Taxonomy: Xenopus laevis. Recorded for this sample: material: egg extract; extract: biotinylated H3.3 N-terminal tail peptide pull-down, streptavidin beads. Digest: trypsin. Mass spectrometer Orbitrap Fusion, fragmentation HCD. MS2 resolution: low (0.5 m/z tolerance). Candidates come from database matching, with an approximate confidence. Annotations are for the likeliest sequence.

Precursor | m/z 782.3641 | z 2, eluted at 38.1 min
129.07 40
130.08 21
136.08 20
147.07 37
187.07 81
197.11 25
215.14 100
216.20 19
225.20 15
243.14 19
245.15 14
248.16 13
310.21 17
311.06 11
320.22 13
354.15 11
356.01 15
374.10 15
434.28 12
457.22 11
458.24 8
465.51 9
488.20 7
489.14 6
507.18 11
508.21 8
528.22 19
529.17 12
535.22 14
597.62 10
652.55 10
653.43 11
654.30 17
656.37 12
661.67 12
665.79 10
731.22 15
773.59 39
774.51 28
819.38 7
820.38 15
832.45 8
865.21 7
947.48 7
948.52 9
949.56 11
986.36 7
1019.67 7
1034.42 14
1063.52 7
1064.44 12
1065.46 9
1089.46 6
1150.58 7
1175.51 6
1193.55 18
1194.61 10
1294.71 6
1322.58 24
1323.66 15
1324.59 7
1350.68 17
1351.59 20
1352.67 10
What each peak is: 147.07 (y1 +K); 310.21 (y2 +Y); 457.22 (y3 +F); 528.22 (y4 +A); 656.37 (y5 +K); 819.38 (y6 +Y); 948.52 (y7 +E); 1063.52 (y8 +D); 243.14 (b2 +EI); 129.07 (y1-H2O); 1175.51 (y9-NH3); 225.20 (b2-H2O); 354.15 (b3-H2O); 1089.46 (b9-H2O); 215.14 (a2); 773.59 (p-H2O²⁺); 136.08 (immonium Y)
Rank 1: EIEEDEYKAFYK
Probability: 99%
Calculated monoisotopic mass: 1562.7141 Da
Precursor mass error: -0.3 ppm
Share of listed intensity explained: 36%